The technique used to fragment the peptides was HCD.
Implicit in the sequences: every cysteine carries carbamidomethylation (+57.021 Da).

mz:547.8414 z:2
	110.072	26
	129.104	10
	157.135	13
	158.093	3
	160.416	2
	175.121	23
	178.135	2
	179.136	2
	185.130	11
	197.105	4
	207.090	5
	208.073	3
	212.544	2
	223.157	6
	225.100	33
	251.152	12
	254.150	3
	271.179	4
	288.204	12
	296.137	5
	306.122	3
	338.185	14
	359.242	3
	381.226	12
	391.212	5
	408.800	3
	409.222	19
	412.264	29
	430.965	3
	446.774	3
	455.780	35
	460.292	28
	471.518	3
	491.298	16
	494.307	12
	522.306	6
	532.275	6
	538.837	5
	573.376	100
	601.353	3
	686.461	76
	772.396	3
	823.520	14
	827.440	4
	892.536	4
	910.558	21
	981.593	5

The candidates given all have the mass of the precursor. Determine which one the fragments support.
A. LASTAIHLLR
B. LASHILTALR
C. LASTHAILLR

Candidate B.

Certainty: 0.99
Fragment matches: 175.12 y1, 288.20 y2, 359.24 y3, 460.29 y4, 573.38 y5, 686.46 y6, 823.52 y7, 412.26 y7++, 910.56 y8, 455.78 y8++, 981.59 y9, 491.30 y9++, 185.13 b2, 409.22 b4, 522.31 b5, 158.09 y1-NH3, 271.18 y2-NH3, 892.54 y8-H2O, 446.77 y8-H2O++, 254.15 b3-H2O, 391.21 b4-H2O, 157.14 a2, 381.23 a4, 538.84 parent-H2O++, 197.11 int SH-CO, 207.09 int SH-H2O, 223.16 int HI-CO, 225.10 int SH, 251.15 int HI, 296.14 int ASH, 338.19 int SHI, 110.07 immonium H